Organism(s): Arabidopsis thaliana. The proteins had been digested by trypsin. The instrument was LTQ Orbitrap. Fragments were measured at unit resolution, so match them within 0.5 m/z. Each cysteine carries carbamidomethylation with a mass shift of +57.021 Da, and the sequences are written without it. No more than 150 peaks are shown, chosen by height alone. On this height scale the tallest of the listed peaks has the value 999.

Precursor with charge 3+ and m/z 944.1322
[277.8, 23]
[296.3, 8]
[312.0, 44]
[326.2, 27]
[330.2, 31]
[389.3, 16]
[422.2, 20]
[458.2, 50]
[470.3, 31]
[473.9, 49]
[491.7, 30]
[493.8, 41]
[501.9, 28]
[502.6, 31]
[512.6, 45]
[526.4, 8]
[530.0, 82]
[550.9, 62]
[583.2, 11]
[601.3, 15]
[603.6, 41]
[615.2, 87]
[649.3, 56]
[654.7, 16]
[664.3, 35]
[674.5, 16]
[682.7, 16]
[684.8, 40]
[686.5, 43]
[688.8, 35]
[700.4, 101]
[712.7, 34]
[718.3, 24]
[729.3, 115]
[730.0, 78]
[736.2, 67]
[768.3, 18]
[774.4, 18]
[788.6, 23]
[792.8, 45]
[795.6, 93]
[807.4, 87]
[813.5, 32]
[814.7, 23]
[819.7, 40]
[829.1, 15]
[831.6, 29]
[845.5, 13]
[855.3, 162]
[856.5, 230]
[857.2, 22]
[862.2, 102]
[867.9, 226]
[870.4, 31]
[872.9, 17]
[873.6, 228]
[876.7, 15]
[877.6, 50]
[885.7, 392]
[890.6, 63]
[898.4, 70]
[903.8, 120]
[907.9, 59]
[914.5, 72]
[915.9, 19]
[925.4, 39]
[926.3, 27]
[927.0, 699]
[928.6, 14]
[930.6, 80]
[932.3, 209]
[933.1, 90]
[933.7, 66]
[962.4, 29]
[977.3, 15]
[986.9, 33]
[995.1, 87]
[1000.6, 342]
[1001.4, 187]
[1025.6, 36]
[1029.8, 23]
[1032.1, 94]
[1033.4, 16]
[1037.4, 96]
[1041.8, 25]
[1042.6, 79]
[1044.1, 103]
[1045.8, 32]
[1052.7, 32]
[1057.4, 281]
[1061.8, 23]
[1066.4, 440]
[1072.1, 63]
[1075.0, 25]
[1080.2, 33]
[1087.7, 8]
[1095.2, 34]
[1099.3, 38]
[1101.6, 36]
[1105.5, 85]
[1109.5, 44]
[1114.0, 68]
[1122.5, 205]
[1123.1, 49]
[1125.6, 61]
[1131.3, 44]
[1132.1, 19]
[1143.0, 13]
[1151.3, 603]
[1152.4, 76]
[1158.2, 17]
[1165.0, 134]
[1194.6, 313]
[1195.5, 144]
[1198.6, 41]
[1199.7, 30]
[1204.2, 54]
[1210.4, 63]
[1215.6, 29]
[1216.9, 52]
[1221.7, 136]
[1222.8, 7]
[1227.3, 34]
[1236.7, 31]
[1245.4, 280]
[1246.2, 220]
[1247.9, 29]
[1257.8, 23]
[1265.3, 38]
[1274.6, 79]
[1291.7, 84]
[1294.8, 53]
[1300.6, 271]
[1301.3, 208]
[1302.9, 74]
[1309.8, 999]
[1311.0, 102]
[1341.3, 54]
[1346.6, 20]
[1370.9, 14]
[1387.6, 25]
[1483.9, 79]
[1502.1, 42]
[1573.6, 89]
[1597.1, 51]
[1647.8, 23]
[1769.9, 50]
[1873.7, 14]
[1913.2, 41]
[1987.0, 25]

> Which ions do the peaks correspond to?
615.2 y5 | 729.3 y6 | 807.4 y14(2+) | 1769.9 y16 | 885.7 y16(2+) | 1000.6 y18(2+) | 1066.4 y19(2+) | 1122.5 y20(2+) | 1151.3 y21(2+) | 1194.6 y22(2+) | 1245.4 y23(2+) | 1309.8 y24(2+) | 873.6 y24(3+) | 530.0 b5 | 700.4 b7 | 932.3 b9 | 1346.6 b13 | 1873.7 b18 | 995.1 b19(2+) | 1165.0 b22(2+) | 1221.7 b23(2+) | 1300.6 y24-18(2+) | 1057.4 y19-17(2+) or y19-18(2+)

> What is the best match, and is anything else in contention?
LVETSGLMTEGVEDHTSSDINLLVDR, secure

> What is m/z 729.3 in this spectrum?
m/z 729.3 represents y6, namely the last 6 residues (NLLVDR), charge 1+.

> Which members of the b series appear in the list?
b5, b7, b9, b13, b18, b19, b22 and b23.